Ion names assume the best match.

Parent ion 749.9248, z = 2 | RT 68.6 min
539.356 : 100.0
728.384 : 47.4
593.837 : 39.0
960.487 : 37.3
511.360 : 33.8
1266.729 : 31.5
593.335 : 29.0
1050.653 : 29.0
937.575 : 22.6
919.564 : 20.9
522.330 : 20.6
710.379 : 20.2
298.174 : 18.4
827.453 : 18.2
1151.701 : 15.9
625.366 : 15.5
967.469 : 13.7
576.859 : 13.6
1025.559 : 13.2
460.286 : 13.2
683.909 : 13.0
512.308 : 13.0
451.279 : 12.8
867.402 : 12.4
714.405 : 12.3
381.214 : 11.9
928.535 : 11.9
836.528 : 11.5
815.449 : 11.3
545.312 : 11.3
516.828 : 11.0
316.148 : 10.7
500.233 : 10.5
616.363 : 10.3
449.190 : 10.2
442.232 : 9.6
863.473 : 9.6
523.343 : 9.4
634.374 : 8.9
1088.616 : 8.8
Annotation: y_4 at 449.190; y_9 at 960.487; b_5 at 539.356; b_8 +PLS at 836.528; b_9 +T at 937.575; b_10 +I at 1050.653; b_11 +T at 1151.701; b_12 +D at 1266.729; b_5-NH3 at 522.330; b_9-H2O at 919.564; b_9-H2O++ at 460.286; b_10-H2O++ at 516.828; b_12-NH3++ at 625.366; a_5 at 511.360; int. PTV at 298.174; int. TDV at 316.148; int. PLSTI at 512.308
Likeliest peptide: KIPTVPLSTITDVD
Estimated confidence: 0.90
Modifications: none | Formula: C67H115N15O23 | Monoisotopic mass: 1497.8290 Da | Mass error: +4.0 ppm | Explained intensity: 54% | Bond coverage: 6 of 13 | Neutral mass: 1497.835 Da

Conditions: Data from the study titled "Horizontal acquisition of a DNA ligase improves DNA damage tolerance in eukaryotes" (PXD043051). Sample species: Adineta vaga. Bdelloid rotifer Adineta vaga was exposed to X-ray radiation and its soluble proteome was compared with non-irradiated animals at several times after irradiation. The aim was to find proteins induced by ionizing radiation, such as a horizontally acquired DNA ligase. The sample: material: whole animal soluble protein extract. The digestion used trypsin. MS/MS acquired on timsTOF Pro.